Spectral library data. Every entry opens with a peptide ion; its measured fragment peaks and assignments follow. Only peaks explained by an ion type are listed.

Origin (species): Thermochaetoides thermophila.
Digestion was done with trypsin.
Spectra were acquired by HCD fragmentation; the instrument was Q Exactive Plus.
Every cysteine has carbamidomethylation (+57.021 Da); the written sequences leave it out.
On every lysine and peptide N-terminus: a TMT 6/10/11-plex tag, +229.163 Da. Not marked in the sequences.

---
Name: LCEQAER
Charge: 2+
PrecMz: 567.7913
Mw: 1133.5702
masses: [112.087, 158.092, 175.119, 201.086, 230.170, 287.134, 315.259, 343.253, 358.170, 375.199, 503.287, 558.784, 559.283, 604.331, 632.329, 732.387, 760.385, 792.329, 803.426, 831.423, 932.470, 960.466]
heights: [10, 17, 100, 7, 66, 13, 16, 31, 8, 6, 9, 12, 15, 14, 50, 14, 64, 52, 12, 55, 20, 67]
ann: ["R-17 immonium", "y1-17", "y1", "int(AE)", "tag ion", "y2-17", "a1", "b1", "y3-17", "y3", "b2", "prec-18(2+)", "prec-17(2+)", "a3", "b3", "a4", "b4", "y6", "a5", "b5", "a6", "b6"]
Certainty: 99%

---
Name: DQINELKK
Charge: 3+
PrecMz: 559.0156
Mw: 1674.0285
masses: [230.170, 345.196, 367.269, 376.275, 423.812, 473.253, 536.841, 545.355, 553.011, 553.342, 586.340, 601.895, 650.388, 665.925, 700.379, 733.535, 829.425, 942.511, 1089.703]
heights: [95, 59, 19, 41, 43, 28, 14, 32, 34, 78, 24, 29, 43, 100, 23, 19, 48, 12, 17]
ann: ["tag ion", "b1", "y2(2+)", "y1", "y3(2+)", "b2", "y5-17(2+)", "y5(2+)", "prec-18(3+)", "prec-17(3+)", "b3", "y6(2+)", "b7(2+)", "y7(2+)", "b4", "y2", "b5", "b6", "y5"]
Certainty: 99%

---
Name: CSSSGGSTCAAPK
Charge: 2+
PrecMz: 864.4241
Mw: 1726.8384
masses: [230.170, 362.205, 376.274, 390.200, 449.237, 473.327, 477.231, 536.267, 544.364, 564.263, 615.401, 623.301, 651.295, 708.317, 765.340, 775.433, 824.377, 852.373, 855.420, 876.479, 925.423, 935.407, 953.416, 963.509, 1020.532, 1077.554, 1085.450, 1095.441, 1113.447, 1156.487, 1164.590, 1184.484, 1227.527, 1237.507, 1251.618, 1255.521, 1338.648]
heights: [26, 6, 8, 15, 2, 100, 7, 3, 18, 9, 9, 2, 8, 6, 8, 7, 2, 10, 20, 5, 2, 2, 9, 3, 4, 6, 5, 2, 14, 7, 7, 31, 8, 3, 6, 60, 9]
ann: ["tag ion", "a1", "y1", "b1", "a2", "y2", "b2", "a3", "y3", "b3", "y4", "a4", "b4", "b5", "b6", "y5", "a7", "b7", "prec-18(2+)", "y6", "a8", "b8-18", "b8", "y7", "y8", "y9", "a9", "b9-18", "b9", "a10", "y10", "b10", "a11", "b11-18", "y11", "b11", "y12"]
Certainty: 99%

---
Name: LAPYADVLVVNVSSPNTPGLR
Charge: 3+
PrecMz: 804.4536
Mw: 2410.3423
masses: [136.075, 169.097, 175.119, 186.123, 187.071, 187.108, 213.159, 214.118, 230.170, 313.186, 343.253, 414.290, 425.249, 442.276, 447.186, 543.326, 674.406, 745.445, 754.420, 841.452, 860.470, 928.484, 959.539, 1027.552, 1072.623, 1124.567, 1141.594, 1171.691, 1223.639, 1240.663, 1270.769, 1339.730]
heights: [8, 3, 8, 4, 3, 3, 4, 7, 9, 4, 4, 13, 6, 11, 5, 3, 10, 6, 30, 22, 100, 67, 49, 16, 29, 4, 30, 10, 4, 18, 3, 5]
ann: ["Y immonium", "int(AP)", "y1", "int(VN-28)", "int(AD)", "int(VS)", "int(VL)", "int(VN)", "tag ion", "int(VVN)", "b1", "b2", "y4-17", "y4", "int(PYAD)", "y5", "b4", "b5", "y7", "y8", "b6", "y9", "b7", "y10", "b8", "y11-17", "y11", "b9", "y12-17", "y12", "b10", "y13"]
Certainty: 99%